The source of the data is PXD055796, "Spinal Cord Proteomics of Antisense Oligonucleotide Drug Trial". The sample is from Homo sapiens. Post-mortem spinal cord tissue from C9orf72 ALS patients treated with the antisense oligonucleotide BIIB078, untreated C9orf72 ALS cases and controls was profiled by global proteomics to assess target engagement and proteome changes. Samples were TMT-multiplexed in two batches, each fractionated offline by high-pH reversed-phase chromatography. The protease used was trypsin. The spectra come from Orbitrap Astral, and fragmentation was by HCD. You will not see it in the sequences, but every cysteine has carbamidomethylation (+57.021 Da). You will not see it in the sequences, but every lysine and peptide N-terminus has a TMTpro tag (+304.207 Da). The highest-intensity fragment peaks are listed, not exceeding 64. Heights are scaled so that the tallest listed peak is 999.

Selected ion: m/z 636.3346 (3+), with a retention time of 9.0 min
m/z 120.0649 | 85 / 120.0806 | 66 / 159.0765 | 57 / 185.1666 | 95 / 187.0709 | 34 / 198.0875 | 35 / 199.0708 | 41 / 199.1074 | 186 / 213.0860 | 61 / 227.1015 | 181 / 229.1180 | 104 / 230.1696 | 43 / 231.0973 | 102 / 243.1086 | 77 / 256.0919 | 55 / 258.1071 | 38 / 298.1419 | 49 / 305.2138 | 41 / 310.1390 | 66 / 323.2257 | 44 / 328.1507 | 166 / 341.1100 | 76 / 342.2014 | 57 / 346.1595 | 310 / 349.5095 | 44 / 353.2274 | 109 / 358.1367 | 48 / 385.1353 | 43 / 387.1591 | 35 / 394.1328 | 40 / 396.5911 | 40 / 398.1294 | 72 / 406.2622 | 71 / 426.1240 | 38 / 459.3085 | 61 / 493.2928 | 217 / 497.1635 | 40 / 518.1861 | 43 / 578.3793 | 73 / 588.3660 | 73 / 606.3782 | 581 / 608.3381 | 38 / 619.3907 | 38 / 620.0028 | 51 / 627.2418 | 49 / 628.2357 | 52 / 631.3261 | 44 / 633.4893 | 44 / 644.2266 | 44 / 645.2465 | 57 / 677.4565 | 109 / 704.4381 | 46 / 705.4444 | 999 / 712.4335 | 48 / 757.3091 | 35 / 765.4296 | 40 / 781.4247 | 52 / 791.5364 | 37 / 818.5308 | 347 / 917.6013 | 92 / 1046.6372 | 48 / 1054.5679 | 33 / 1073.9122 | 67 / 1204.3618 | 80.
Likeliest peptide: TSLVIVESADNQPET 99%
Calculated mass: 1905.9856 Da; Error: -1.9 ppm; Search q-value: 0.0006; Protein: Ankyrin-2 (ANK2, Q01484); Location: 3844-3858; Cleavage: one end was not made by the enzyme; Residues the ladder does not order: S8-Q12, P13-E14
Identified fragments:
* 120.06 = y1
* 159.08 = int(SA)
* 187.07 = int(AD)
* 199.11 = int(PE-CO)
* 227.10 = int(PE)
* 229.12 = int(VE)
* 231.10 = y2-H2O
* 243.11 = int(NQ)
* 305.21 = intact tag
* 328.15 = y3-H2O
* 342.20 = int(IVE)
* 346.16 = y3
* 358.14 = int(DNQ)
* 406.26 = b1
* 493.29 = b2
* 578.38 = a3
* 588.37 = b3-H2O
* 606.38 = b3
* 705.44 = b4
* 757.31 = y7-NH3
* 818.53 = b5
* 917.60 = b6
* 1046.64 = b7